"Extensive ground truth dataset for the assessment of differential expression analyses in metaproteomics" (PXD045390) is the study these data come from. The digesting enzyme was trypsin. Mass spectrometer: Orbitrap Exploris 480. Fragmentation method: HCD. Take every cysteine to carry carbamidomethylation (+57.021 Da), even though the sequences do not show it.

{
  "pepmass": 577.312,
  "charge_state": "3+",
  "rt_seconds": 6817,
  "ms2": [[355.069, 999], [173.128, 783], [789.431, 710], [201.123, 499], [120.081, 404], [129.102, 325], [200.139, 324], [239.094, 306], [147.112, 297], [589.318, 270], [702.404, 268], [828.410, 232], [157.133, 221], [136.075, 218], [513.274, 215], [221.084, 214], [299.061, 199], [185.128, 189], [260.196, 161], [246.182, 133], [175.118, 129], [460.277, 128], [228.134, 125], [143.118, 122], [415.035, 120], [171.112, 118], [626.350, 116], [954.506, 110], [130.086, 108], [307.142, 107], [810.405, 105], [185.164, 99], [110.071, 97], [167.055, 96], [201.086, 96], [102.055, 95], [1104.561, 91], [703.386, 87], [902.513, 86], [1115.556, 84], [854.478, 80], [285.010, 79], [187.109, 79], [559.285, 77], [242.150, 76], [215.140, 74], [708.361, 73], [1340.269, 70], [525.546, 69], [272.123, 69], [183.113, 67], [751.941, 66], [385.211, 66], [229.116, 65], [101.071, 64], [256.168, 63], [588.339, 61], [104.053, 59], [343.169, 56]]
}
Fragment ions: immonium E 102.055; y1-18 129.102; y1-17 130.086; y1 147.112; a2 157.133; y3^2 173.128; b2 185.128; int(AGL) 242.150; y2 246.182; b3 256.168; int(AAE) 272.123; b4 385.211; y4 460.277; b6 513.274; y5 589.318; b7 626.350; y6 702.404; y7 789.431; b9-18 810.405; b9 828.410; y8 902.513
First choice: LAAEAGLSDLSLEDVVK
Assignment confidence: 99%
Alternatives: none
PTMs: none | Molecular formula: C75H128N18O28 | Monoisotopic mass: 1728.9145 Da | Explained intensity: 44% | Bonds covered: 13 of 16 | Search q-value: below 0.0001 | Neutral mass: 1728.914 Da | Stretches of unproven order: L1-A2, A5-G6, S8-D9